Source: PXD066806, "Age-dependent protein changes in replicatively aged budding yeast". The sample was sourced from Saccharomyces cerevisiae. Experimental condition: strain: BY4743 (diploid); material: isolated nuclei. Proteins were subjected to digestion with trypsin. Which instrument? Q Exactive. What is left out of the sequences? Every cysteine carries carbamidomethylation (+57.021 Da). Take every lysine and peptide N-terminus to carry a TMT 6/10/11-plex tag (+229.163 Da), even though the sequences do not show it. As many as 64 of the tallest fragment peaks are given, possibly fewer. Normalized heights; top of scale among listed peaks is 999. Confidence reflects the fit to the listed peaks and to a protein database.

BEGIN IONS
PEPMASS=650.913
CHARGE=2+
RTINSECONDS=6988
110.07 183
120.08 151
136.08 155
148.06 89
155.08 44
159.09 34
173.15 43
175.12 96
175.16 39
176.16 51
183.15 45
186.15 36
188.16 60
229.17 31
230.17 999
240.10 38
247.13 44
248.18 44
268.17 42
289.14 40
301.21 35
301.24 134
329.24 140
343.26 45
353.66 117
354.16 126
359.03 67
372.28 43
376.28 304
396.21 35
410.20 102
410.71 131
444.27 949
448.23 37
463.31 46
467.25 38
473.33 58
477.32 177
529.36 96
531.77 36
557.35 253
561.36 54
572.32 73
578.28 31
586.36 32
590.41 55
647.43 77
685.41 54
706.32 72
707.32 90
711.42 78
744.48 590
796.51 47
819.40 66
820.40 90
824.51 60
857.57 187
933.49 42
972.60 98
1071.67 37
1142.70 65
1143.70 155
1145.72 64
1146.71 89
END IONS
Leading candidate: VDLPGLTK 0.80; alternatively VDLPGITK 0.15
Observed mass: 1299.811 Da
Matched peaks for the leading candidate: y1 (376.28), y2 (477.32), y3 (590.41), y4 (647.43), y5 (744.48), y6 (857.57), y7 (972.60), b1 (329.24), b2 (444.27), b3 (557.35), b5 (711.42), b6 (824.51), a1 (301.24), a3 (529.36), a6 (796.51), int PG (155.08), int LPG (268.17), intact tag (230.17)